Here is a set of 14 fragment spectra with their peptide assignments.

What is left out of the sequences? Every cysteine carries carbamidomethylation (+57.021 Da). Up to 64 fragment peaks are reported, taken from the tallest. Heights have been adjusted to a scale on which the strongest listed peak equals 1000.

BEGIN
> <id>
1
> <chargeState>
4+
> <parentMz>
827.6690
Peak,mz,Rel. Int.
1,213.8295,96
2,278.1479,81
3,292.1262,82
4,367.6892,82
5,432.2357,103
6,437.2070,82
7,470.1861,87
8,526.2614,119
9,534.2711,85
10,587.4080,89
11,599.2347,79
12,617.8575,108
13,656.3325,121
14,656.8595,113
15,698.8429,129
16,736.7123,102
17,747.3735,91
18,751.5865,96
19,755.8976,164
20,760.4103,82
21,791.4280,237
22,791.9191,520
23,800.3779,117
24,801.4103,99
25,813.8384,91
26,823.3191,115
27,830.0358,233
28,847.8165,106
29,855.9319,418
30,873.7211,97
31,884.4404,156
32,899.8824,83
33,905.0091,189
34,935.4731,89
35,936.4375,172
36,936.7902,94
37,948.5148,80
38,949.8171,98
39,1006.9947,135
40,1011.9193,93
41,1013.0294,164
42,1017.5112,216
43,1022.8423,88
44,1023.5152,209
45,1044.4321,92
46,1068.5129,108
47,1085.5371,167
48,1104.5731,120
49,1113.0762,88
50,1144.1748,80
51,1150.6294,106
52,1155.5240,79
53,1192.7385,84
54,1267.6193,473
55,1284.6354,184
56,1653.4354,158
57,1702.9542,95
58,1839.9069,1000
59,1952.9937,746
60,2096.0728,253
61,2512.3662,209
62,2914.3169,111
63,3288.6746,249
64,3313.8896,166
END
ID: QIEQEKSELQAALEEAEASLEHEEGKILR
Certainty: 0.90
Calculated mass: 3306.6579 Da; Error: -3.3 ppm; Cleavages seen: 8 of 28; Order not fixed by the main ion series: Q1-I2, E3-L9, Q10-A11, E17-R29
Fragment assignments:
mz,ion
755.90,y13²⁺
791.43,y14²⁺
855.93,y15²⁺
1839.91,y16
1952.99,y17
1022.84,y27³⁺
1085.54,b9
1284.64,b11
747.37,y13-NH3²⁺
1068.51,b9-NH3
534.27,b9-H2O²⁺
1267.62,b11-NH3

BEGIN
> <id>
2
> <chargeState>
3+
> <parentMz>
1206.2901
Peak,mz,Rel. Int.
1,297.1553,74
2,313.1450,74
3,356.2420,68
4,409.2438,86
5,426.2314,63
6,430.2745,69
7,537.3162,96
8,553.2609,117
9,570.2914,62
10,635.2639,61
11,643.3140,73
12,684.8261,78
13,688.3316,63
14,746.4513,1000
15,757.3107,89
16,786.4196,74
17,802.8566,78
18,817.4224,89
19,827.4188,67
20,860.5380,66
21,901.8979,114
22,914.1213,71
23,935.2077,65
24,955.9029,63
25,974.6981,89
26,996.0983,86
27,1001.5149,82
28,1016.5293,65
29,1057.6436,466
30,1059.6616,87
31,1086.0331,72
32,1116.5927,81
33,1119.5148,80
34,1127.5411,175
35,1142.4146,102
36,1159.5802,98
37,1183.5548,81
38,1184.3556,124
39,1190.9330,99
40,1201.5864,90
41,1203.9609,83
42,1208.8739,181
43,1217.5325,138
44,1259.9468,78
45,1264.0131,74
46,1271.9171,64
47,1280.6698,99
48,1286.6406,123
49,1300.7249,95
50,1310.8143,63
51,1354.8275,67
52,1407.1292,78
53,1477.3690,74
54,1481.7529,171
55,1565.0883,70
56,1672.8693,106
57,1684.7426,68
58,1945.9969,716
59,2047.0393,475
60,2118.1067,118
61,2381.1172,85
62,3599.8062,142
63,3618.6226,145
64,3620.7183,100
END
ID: EAVAQAPVYQEVTLATPSQDAFENPTLPIITFR
Certainty: 0.90
Calculated mass: 3615.8461 Da; Error: +0.7 ppm; Cleavages seen: 10 of 32; Order not fixed by the main ion series: E1-A6, P7-Q10, E11-L14, P17-Q19, D20-F22, E23-N24, P25-T26, P28-R33
Fragment assignments:
mz,ion
746.45,y6
430.27,y7²⁺
1057.64,y9
1300.72,y11
817.42,y14²⁺
1946.00,y17
2047.04,y18
2118.11,y19
1280.67,y23²⁺
570.29,b6
553.26,b6-NH3
1481.75,b14-H2O
297.16,int QAP
409.24,int PTLP
426.23,int NPTL

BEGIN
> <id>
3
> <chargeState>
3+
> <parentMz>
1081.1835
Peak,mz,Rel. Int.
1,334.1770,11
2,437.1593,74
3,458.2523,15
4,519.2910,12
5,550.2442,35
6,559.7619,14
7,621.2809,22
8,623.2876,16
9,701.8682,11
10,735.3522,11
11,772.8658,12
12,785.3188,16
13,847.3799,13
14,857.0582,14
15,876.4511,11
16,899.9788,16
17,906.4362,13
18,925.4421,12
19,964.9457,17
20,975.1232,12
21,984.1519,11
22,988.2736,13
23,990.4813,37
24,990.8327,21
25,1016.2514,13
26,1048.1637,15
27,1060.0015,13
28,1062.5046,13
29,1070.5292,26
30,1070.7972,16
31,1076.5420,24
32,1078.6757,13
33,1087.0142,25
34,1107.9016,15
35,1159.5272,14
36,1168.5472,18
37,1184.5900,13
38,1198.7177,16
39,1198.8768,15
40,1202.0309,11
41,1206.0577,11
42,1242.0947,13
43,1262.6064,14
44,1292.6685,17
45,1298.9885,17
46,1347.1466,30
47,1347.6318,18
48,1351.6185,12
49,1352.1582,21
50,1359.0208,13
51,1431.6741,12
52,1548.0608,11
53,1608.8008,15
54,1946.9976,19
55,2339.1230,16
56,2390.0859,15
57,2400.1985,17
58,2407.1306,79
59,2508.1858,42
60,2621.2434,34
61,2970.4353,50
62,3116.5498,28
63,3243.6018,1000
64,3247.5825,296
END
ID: DTYGIALTAYVNEAQEQTSFYHTFSSAVK
Certainty: 0.90
Calculated mass: 3240.5251 Da; Error: +1.1 ppm; Cleavages seen: 9 of 28; Order not fixed by the main ion series: D1-Y3, V11-Y21, H22-K29
Fragment assignments:
mz,ion
876.45,y8
1087.01,y19²⁺
1168.55,y20²⁺
2407.13,y21
2508.19,y22
2621.24,y23
1431.67,y26²⁺
437.16,b4
550.24,b5
621.28,b6
906.44,b9
1159.53,y20-H2O²⁺
2390.09,y21-NH3

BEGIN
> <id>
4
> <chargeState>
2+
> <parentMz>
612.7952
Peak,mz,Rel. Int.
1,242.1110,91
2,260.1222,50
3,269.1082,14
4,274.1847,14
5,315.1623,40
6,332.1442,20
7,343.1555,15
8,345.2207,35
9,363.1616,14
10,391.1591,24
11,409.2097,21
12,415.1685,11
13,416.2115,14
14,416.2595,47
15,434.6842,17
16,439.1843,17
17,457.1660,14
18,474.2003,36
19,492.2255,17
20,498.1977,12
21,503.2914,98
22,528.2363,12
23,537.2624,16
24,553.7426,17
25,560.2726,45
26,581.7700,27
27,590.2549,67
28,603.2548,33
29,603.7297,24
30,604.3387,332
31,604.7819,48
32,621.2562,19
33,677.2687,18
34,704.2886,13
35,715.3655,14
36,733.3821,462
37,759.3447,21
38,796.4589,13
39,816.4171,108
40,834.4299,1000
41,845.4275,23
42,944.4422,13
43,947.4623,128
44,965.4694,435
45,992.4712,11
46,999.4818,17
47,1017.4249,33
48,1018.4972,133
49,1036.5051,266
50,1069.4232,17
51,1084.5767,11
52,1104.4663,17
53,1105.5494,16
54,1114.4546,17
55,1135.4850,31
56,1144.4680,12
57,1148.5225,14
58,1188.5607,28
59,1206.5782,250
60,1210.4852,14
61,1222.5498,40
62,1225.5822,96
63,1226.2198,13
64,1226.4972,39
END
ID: STAMTETSAAVR
Certainty: 0.99
Calculated mass: 1223.5816 Da; Error: -4.7 ppm; Cleavages seen: 9 of 11; Order not fixed by the main ion series: S1-T2, V11-R12
Fragment assignments:
mz,ion
274.18,y2
345.22,y3
416.26,y4
503.29,y5
604.34,y6
733.38,y7
834.43,y8
965.47,y9
1036.51,y10
260.12,b3
391.16,b4
621.26,b6
715.37,y7-H2O
816.42,y8-H2O
409.21,y8-NH3²⁺
947.46,y9-H2O
1018.50,y10-H2O
560.27,y11-H2O²⁺
242.11,b3-H2O
474.20,b5-H2O
704.29,b7-H2O
332.14,int TET

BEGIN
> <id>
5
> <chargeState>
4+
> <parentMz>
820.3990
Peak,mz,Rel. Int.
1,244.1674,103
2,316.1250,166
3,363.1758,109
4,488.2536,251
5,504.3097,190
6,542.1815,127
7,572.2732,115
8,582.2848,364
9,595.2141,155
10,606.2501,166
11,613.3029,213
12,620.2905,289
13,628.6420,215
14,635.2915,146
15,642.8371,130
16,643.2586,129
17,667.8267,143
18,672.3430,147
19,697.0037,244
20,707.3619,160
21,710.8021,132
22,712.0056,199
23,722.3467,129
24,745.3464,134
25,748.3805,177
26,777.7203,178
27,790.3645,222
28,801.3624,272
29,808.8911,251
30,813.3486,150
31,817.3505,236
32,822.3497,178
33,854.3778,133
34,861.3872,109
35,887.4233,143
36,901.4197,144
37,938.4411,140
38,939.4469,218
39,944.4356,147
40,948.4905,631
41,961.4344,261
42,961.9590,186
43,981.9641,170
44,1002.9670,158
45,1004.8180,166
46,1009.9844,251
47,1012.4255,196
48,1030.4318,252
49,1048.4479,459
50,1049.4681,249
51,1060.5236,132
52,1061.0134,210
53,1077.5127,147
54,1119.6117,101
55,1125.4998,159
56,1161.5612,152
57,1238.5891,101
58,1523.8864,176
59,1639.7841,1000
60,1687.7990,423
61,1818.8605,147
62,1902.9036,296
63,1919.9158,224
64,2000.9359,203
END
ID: QLCGRGKPTLESSSDAMTVVLSTDYANSYK
Certainty: 0.90
Calculated mass: 3277.5595 Da; Error: +2.3 ppm; Cleavages seen: 10 of 29; Order not fixed by the main ion series: Q1-D15, T23-D24, A26-K30
Fragment assignments:
mz,ion
582.28,y5
745.35,y6
961.43,y8
1048.45,y9
1161.56,y10
808.89,b15²⁺
1687.80,b16
1818.86,b17
1919.92,b18
1009.98,b19²⁺
1030.43,y9-H2O
572.27,y10-H2O²⁺
722.35,y13-NH3²⁺
901.42,b17-NH3²⁺
1902.90,b18-NH3
2000.94,b19-H2O
1639.78,parent²⁺

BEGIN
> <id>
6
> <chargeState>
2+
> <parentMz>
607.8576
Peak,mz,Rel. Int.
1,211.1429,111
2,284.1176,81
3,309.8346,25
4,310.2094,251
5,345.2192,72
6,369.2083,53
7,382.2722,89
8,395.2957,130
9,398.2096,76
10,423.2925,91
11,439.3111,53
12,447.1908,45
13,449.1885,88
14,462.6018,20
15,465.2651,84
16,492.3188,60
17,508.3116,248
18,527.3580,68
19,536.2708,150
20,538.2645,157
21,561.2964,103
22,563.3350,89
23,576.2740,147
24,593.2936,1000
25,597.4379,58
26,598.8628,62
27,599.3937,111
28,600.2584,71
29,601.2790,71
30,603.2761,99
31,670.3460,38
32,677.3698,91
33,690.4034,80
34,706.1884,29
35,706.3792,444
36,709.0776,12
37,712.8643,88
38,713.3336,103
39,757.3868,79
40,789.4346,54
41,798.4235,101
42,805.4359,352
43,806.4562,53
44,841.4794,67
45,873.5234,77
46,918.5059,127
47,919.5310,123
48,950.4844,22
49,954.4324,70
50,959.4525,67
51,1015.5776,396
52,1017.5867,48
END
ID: AKPLVLGPEYK
Certainty: 0.99
Calculated mass: 1213.7071 Da; Error: -5.3 ppm; Cleavages seen: 5 of 10; Order not fixed by the main ion series: A1-K2, P3-L4, P8-K11
Fragment assignments:
mz,ion
536.27,y4
593.29,y5
706.38,y6
805.44,y7
1015.58,y9
576.27,y5-NH3
563.34,y10-H2O²⁺
492.32,b5-NH3
598.86,parent-H2O²⁺
211.14,int PL
310.21,int PLV
423.29,int PLVL

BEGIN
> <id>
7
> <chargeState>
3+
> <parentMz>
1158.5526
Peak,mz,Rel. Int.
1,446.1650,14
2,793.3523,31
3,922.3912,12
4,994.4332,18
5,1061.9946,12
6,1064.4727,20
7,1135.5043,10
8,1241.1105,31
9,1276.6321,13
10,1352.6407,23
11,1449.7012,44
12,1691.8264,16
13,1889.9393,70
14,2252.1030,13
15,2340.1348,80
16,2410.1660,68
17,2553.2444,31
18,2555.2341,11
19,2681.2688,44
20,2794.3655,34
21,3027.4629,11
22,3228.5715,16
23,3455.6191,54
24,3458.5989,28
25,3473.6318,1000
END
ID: MDAQSFLEAAASTNFPTNKPPPPSPVVQDECK
Certainty: 0.90
Calculated mass: 3472.6279 Da; Error: +2.3 ppm; Cleavages seen: 12 of 31; Order not fixed by the main ion series: M1-Q4, S5-F6, T13-F15, P16-T17, N18-K19, P21-K32
Fragment assignments:
mz,ion
1352.64,y12
1449.70,y13
1691.83,y15
1889.94,y17
2252.10,y20
2410.17,y22
1241.11,y23²⁺
1276.63,y24²⁺
2681.27,y25
2794.37,y26
446.17,b4
793.35,b7
922.39,b8
1064.47,b10
1135.50,b11
3473.63,parent

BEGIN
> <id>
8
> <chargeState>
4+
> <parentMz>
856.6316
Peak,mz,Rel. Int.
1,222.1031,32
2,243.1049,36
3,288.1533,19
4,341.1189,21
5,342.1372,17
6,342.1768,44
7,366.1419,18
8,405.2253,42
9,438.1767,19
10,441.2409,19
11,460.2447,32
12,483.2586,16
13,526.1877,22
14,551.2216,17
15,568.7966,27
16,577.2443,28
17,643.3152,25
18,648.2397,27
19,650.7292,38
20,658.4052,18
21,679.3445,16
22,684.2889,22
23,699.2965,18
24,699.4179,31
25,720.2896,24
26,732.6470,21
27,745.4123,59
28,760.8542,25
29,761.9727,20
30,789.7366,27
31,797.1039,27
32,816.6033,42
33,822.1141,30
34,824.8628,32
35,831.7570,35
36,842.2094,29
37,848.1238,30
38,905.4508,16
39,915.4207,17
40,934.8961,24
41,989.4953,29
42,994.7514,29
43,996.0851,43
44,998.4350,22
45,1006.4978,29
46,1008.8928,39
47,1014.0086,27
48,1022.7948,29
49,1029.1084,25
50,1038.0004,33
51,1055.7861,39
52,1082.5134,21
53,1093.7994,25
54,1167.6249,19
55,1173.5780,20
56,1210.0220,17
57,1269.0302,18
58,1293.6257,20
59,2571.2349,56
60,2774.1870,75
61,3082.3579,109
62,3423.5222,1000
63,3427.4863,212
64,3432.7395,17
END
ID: GANVVAHEQNSWHDYCFNCKTCSVNLANK
Certainty: 0.90
Calculated mass: 3422.4979 Da; Error: -0.2 ppm; Cleavages seen: 7 of 28; Order not fixed by the main ion series: G1-N3, A6-C16, F17-K20, S23-K29
Fragment assignments:
mz,ion
745.41,y7
905.45,y8
1006.50,y9
3082.36,y25
243.10,b3
342.18,b4
441.24,b5
934.90,b16²⁺
3423.52,parent

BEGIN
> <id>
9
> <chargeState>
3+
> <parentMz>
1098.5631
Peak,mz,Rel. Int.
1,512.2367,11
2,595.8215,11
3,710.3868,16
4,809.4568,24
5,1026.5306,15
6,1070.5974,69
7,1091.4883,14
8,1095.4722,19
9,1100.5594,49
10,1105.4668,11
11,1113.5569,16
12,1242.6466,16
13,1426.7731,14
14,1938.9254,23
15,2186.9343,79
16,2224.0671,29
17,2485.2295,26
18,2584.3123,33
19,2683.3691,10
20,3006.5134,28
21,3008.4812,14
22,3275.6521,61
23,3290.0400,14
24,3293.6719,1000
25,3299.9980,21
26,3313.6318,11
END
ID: TSVHSVVVGHSVEFECLALGDPKPQVTWSK
Certainty: 0.90
Calculated mass: 3292.6550 Da; Error: +3.8 ppm; Cleavages seen: 9 of 29; Order not fixed by the main ion series: T1-V3, H4-S5, G9-L17, G20-D21, P22-K30
Fragment assignments:
mz,ion
1070.60,y9
1242.65,y11
1426.77,y13
2485.23,y22
2584.31,y23
2683.37,y24
3006.51,y27
512.24,b5
710.39,b7
809.46,b8
1938.93,b18
1026.53,b19²⁺
2224.07,b21
3293.67,parent

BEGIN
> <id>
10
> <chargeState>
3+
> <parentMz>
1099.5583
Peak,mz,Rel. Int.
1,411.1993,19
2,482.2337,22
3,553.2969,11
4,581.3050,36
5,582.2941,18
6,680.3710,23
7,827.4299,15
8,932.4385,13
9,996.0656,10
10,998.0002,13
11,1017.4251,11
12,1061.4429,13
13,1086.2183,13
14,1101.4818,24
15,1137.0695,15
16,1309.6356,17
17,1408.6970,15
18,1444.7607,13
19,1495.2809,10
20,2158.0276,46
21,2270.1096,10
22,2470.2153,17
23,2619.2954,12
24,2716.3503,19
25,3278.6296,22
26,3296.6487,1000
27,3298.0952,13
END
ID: TATHAVVFAQLYMPDGQCHGLHSFLVQIR
Certainty: 0.90
Calculated mass: 3295.6383 Da; Error: +4.5 ppm; Cleavages seen: 7 of 28; Order not fixed by the main ion series: T1-H4, A9-L11, M13-R29
Fragment assignments:
mz,ion
998.00,y17²⁺
2158.03,y18
2470.22,y21
2716.35,y23
411.20,b4
482.23,b5
581.31,b6
680.37,b7
827.43,b8
3296.65,parent

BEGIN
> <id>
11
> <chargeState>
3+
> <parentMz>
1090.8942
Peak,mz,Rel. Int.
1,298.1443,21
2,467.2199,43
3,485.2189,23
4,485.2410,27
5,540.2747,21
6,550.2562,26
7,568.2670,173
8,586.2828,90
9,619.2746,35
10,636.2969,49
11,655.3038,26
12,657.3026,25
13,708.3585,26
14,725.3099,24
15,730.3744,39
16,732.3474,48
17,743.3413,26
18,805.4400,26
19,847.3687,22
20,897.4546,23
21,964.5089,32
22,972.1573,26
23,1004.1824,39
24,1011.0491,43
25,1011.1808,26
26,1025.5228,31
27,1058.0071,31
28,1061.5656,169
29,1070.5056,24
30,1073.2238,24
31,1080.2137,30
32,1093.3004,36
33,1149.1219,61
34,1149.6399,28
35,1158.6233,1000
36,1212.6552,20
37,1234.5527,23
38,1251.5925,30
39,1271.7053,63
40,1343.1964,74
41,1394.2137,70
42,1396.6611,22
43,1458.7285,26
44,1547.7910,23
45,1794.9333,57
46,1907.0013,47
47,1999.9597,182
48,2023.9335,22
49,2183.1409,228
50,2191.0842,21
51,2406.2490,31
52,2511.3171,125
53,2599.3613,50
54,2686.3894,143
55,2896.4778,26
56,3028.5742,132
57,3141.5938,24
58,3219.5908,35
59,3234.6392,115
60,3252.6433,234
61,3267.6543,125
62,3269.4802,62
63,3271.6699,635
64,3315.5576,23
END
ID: ELNQTSSSQLYLLSSYNALPPPHEALLER
Certainty: 0.99
Calculated mass: 3269.6568 Da; Error: +1.2 ppm; Cleavages seen: 14 of 28; Order not fixed by the main ion series: N3-Q4, Q9-L10, S14-A18, P22-R29
Fragment assignments:
mz,ion
964.51,y8
1061.57,y9
1158.62,y10
1271.71,y11
897.45,y16²⁺
1907.00,y17
2183.14,y19
1212.66,y21²⁺
2511.32,y22
1343.20,y24²⁺
3028.57,y27
3141.59,y28
485.24,b4
586.28,b5
847.37,b8
1251.59,b11
1999.96,b18
2406.25,y21-H2O
2896.48,y26-H2O
467.22,b4-H2O
568.27,b5-H2O
655.30,b6-H2O
1070.51,b10-H2O
1234.55,b11-NH3

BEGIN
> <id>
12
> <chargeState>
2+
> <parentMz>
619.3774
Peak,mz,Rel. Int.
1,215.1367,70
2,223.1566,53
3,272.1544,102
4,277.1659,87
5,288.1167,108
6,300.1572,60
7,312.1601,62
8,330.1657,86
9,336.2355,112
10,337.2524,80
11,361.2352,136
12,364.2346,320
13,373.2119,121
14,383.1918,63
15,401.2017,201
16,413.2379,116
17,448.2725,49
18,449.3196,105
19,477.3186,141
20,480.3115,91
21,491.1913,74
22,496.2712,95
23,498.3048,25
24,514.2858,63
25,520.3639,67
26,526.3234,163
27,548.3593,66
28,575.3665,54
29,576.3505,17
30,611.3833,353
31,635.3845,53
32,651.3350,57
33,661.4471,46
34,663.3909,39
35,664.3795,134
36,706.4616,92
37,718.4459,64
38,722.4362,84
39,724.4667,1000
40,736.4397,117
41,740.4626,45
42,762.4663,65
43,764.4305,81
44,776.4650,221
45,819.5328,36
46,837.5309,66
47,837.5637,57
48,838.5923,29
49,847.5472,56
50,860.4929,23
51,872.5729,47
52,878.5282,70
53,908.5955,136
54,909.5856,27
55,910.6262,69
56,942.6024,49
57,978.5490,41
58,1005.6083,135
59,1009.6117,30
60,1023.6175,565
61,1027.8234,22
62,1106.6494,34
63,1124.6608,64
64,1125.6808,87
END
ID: LTDAIILHLTK
Certainty: 0.99
Calculated mass: 1236.7442 Da; Error: -3.2 ppm; Cleavages seen: 7 of 10; Order not fixed by the main ion series: H8-K11
Fragment assignments:
mz,ion
498.30,y4
611.38,y5
724.47,y6
837.56,y7
908.60,y8
1023.62,y9
1124.66,y10
215.14,b2
330.17,b3
401.20,b4
514.29,b5
740.46,b7
706.46,y6-H2O
819.53,y7-H2O
1005.61,y9-H2O
1106.65,y10-H2O
312.16,b3-H2O
383.19,b4-H2O
496.27,b5-H2O
722.44,b7-H2O
288.12,int TDA
300.16,int DAI
364.23,int ILH
413.24,int DAII
477.32,int IILH

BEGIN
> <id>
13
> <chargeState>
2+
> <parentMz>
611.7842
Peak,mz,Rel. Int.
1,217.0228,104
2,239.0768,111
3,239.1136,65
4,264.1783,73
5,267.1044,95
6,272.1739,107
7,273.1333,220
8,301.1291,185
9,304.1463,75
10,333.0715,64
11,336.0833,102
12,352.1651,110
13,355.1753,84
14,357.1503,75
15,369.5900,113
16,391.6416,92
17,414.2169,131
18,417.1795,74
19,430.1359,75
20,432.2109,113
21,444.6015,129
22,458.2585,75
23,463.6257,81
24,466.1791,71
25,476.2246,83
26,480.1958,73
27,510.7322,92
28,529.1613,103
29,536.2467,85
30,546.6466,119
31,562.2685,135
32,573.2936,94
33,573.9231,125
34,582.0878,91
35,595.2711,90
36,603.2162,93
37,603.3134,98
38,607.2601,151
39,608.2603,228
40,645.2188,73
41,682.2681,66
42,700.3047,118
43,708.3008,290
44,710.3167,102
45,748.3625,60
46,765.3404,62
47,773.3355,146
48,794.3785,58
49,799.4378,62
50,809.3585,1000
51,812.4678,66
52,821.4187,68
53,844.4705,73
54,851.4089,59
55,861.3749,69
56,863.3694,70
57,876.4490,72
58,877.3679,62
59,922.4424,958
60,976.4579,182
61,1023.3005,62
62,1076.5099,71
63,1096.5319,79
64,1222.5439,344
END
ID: NWITTGCSQR
Certainty: 0.90
Calculated mass: 1221.5561 Da; Error: -1.8 ppm; Cleavages seen: 4 of 9; Order not fixed by the main ion series: N1-W2, G6-R10
Fragment assignments:
mz,ion
607.26,y5
708.30,y6
809.36,y7
922.44,y8
301.13,b2
414.22,b3
273.13,a2

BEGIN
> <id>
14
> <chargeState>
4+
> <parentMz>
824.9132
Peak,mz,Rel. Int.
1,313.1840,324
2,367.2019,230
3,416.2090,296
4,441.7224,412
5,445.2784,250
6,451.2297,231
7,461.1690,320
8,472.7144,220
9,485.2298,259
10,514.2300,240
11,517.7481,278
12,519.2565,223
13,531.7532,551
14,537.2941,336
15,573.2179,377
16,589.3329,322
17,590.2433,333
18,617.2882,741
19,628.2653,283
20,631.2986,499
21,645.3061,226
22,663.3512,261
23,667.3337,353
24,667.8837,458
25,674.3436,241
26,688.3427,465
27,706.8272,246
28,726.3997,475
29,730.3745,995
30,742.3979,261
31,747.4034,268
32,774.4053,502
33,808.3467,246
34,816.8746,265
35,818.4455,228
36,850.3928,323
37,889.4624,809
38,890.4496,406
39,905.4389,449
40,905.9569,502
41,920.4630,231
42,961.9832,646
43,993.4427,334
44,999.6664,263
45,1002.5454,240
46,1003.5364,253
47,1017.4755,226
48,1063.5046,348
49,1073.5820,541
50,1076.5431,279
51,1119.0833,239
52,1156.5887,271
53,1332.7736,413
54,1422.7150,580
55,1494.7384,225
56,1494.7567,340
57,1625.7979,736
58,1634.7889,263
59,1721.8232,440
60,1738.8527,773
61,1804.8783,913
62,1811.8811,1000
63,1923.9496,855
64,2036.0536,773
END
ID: DKATSNICTAQALLANMAAMFAIYHGSQGLK
Certainty: 0.99
Calculated mass: 3295.6152 Da; Error: +2.6 ppm; Cleavages seen: 16 of 30; Order not fixed by the main ion series: D1-T4, S5-N6, C8-A10, Q11-A12, N16-A18, M20-F21, G26-S27, Q28-K31
Fragment assignments:
mz,ion
445.28,y4
589.33,y6
726.40,y7
889.46,y8
1002.55,y9
1073.58,y10
537.29,y10²⁺
451.23,y12³⁺
1422.72,y13
1738.85,y16
905.44,y17²⁺
961.98,y18²⁺
2036.05,y19
416.21,b4
617.29,b6
730.37,b7
531.75,b10²⁺
631.30,b12²⁺
667.33,y12-H2O²⁺
1721.82,y16-NH3
485.23,b5-H2O

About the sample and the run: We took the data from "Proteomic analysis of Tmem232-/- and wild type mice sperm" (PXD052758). Species of origin: Mus musculus. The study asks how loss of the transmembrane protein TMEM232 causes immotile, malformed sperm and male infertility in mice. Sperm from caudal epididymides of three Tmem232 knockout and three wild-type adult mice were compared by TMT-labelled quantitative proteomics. Digested with trypsin. Instrument | timsTOF Pro. The software merged each recognised isotope cluster into one peak at charge 1.